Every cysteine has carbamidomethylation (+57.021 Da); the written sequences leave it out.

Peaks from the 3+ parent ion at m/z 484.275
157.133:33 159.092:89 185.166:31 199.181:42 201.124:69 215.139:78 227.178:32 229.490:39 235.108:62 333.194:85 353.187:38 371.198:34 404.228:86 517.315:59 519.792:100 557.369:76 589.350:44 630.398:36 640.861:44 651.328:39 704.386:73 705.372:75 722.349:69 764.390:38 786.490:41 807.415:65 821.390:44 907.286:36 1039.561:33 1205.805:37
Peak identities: imm W (159.092), y2 (333.194), y3 (404.228), y4 (517.315), y9++ (519.792), y5 (630.398), y11++ (640.861), b7 (722.349), y7 (786.490)
Leading candidate: GIIEHDGVLLAWK 99%
Calculated mass: 1449.7980 Da; Share of listed intensity explained: 37%; Bond coverage: 8 of 12

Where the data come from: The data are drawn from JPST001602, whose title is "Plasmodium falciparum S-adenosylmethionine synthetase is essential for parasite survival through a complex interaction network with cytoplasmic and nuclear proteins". Sample conditions: organism: Plasmodium falciparum; strain: NF54; extract: streptavidin pull-down of biotinylated proteins; method: nanoLC-MS/MS Orbitrap Exploris 480 DDA positive mode. The digestion used trypsin. Tandem mass spectra were obtained by HCD.